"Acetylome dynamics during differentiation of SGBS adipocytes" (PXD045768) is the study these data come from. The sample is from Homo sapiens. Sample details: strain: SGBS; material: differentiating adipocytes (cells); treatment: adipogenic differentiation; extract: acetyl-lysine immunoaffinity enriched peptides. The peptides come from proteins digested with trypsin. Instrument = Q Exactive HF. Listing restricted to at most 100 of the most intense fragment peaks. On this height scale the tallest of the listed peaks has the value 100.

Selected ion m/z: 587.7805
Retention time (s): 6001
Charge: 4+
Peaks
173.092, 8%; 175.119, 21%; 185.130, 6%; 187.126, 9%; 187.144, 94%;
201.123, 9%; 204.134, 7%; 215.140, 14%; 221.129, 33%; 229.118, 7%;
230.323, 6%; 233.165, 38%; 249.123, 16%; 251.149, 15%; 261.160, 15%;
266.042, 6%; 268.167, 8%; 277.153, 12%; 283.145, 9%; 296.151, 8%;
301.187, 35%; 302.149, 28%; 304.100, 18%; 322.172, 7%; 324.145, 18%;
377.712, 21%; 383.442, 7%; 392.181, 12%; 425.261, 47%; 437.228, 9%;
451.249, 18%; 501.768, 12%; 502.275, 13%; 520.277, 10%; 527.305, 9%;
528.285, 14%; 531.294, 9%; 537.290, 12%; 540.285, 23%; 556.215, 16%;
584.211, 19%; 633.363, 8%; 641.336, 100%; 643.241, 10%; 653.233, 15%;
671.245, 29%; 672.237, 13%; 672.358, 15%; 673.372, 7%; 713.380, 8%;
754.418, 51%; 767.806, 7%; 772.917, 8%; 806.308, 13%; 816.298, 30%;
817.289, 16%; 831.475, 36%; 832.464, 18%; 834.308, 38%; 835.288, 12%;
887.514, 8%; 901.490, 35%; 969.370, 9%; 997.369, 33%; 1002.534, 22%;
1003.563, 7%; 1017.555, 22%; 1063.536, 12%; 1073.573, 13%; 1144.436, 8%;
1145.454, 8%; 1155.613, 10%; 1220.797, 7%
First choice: EGYDHSYYFIATFITDHIR [probable]
PTMs: none; Theoretical neutral mass: 2347.0909 Da; Precursor error: +0.8 ppm; Bonds covered: 8 of 18; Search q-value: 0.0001; Source protein: S-formylglutathione hydrolase (ESD, P10768); Location: 256-274; Taxon: Homo sapiens; Peptide ends: one end was not made by the enzyme
Peak assignments: y1 = 175.12, y3 = 425.26, y4 = 540.29, y5 = 641.34, y6 = 754.42, y6++ = 377.71, y7 = 901.49, y7++ = 451.25, y8 = 1002.53, y8++ = 501.77, y9 = 1073.57, y9++ = 537.29, y9-H2O++ = 528.29, b5-H2O = 584.21, b6-H2O = 671.25, b7-H2O = 834.31, b8-H2O = 997.37, b9-H2O = 1144.44